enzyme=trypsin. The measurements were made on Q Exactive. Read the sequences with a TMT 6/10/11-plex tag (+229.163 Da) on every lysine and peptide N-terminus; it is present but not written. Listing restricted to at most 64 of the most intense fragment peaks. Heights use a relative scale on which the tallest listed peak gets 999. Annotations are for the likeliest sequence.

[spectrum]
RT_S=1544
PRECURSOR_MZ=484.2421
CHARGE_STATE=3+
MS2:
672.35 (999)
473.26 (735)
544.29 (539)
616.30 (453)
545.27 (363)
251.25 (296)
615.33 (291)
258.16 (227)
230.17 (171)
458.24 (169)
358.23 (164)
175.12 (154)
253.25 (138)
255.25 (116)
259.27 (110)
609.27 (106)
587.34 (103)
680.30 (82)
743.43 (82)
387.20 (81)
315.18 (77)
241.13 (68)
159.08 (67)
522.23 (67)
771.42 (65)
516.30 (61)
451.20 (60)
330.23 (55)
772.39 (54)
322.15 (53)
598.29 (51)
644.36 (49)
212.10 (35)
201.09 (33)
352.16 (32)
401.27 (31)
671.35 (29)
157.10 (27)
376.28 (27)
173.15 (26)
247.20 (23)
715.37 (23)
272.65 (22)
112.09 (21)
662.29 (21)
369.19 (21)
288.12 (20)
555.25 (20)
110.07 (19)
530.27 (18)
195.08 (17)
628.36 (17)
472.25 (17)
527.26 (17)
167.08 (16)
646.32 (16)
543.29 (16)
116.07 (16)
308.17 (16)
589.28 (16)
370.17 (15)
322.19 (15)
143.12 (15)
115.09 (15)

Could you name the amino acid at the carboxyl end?
It is arginine (R).

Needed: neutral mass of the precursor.
Taking the proton mass 1.00728 off the m/z and then multiplying by 3 gives 1449.704 Da.

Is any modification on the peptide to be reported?
Yes, it bears oxidation on M11.

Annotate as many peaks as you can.
175.12 y1
322.15 y2
451.20 y3
522.23 y4
609.27 y5
680.30 y6
358.23 b1
473.26 b2
544.29 b3
615.33 b4
672.35 b5
771.42 b6
258.16 y2-64
387.20 y3-64
458.24 y4-64
545.27 y5-64
616.30 y6-64
662.29 y6-18
715.37 y7-64
772.39 y8-64
330.23 a1
516.30 a3
587.34 a4
644.36 a5
743.43 a6
157.10 GV internal
159.08 AS internal
201.09 AE internal
288.12 SAE internal
112.09 imm. R-17
230.17 intact tag

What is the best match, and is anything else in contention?
- QDAAGVASAEM[Oxidation]R: 0.99

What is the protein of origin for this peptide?
SMP domain-containing protein (KIW84_065611, A0A9D4WDI4, Pisum sativum), residues 218 to 229.

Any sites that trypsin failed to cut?
Count: 0.

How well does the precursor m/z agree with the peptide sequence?
Compared with the calculated m/z (484.2434), the error amounts to -2.8 ppm.